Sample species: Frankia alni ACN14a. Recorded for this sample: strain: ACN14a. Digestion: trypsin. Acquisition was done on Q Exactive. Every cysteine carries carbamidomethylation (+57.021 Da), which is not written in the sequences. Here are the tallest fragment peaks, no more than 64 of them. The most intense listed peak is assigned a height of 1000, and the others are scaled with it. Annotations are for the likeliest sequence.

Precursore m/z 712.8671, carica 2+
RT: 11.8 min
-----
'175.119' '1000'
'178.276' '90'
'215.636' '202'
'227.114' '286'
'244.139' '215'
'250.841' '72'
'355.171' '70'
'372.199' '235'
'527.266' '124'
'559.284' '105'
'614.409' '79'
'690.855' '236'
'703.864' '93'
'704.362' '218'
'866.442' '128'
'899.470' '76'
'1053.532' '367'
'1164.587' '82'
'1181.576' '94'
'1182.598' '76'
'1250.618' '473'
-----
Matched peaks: y1+ +R = 175.119 | y5+ = 559.284 | y9+ = 899.470 | y11+ +PG = 1053.532 | y11++ = 527.266 | y12+ +Q = 1181.576 | b2+ +SR = 244.139 | b3+ +Q = 372.199 | b9+ = 866.442 | b13+ = 1250.618 | y12-NH3+ = 1164.587 | b2-NH3+ = 227.114 | b3-NH3+ = 355.171 | parent-H2O++ = 703.864 | parent-NH3++ = 704.362
Suggested sequence: SRQPGPATAPTADR
Estimated confidence: fairly high, 90%
Elemental formula: C58H97N21O21 | Monoisotopic mass: 1423.7168 Da | Error: +2.0 ppm | Bonds covered: 5 of 13 | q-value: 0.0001 | Protein's organism: Frankia alni | Observed mass: 1423.720 Da | Residues the ladder does not order: S1-R2, P4-G5, P6-A9, P10-D13